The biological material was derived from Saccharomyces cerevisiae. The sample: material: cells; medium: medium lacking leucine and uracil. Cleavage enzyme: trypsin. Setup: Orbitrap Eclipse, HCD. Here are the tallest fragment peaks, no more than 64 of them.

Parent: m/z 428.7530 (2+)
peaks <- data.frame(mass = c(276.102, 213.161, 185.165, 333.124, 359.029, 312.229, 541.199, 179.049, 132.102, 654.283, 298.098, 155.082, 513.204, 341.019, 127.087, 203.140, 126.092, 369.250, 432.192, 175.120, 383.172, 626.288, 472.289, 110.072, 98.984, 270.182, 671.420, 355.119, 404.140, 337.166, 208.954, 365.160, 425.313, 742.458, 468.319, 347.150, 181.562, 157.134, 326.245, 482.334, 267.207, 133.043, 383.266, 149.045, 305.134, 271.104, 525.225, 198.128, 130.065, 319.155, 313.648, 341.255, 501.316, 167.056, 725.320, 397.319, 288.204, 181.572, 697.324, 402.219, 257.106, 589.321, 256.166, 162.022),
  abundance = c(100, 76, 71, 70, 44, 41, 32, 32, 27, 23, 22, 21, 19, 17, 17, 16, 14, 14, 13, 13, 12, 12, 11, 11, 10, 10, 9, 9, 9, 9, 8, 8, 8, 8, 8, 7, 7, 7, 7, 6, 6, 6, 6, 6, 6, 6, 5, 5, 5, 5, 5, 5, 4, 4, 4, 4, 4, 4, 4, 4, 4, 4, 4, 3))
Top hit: VLVIVGPC[Carbamidomethyl] - 0.99
Molecular formula: C39H69N9O10S; Monoisotopic mass: 855.4888 Da; Precursor error: +3.1 ppm; Share of listed intensity explained: 50%; Protein match: Phospho-2-dehydro-3-deoxyheptonate aldolase, tyrosine-inhibited (ARO4, P32449); Position in protein: 69-76; Organism: Saccharomyces cerevisiae; Neutral mass: 855.491 Da
Peak annotations:
179.049: y(1)
276.102: y(2)
333.124: y(3)
432.192: y(4)
213.161: b(2)
312.229: b(3)
425.313: b(4)
185.165: a(2)
397.319: a(4)
127.087: int GP-CO
155.082: int GP
270.182: int IVG
326.245: int LVI
369.250: int VIVG
133.043: immonium C(cam)